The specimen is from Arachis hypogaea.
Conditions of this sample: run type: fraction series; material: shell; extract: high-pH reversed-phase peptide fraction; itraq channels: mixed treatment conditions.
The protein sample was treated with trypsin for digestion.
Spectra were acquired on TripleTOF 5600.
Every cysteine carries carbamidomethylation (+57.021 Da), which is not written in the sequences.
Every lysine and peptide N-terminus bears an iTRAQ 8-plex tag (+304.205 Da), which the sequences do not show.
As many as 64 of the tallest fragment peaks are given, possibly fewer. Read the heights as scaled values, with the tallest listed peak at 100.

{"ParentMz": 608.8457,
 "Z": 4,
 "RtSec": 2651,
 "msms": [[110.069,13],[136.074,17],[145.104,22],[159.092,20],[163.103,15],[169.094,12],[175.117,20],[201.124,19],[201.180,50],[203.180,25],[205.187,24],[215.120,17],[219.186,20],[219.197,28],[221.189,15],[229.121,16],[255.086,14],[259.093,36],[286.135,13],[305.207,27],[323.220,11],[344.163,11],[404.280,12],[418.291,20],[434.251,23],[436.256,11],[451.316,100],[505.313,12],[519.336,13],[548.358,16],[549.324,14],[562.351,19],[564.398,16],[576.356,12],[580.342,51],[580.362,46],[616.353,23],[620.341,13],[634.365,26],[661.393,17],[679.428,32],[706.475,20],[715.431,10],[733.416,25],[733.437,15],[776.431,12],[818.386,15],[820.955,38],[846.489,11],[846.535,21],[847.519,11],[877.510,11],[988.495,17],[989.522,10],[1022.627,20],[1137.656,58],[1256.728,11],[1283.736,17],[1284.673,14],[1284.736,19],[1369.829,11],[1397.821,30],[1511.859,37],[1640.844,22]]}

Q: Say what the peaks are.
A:
  451.316 y1 +K
  580.362 y2 +E
  679.428 y3 +V
  1137.656 b5
  1284.736 b6 +F
  1397.821 b7 +L
  1511.859 b8 +N
  820.955 b9²⁺ +E
  562.351 y2-H2O
  634.365 b6-NH3²⁺
  1369.829 a7

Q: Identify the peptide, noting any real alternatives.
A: GKLDDFLNELVEK (prob. 0.99)

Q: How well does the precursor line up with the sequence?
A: Error in ppm: -22.7 (calculated m/z 608.8595).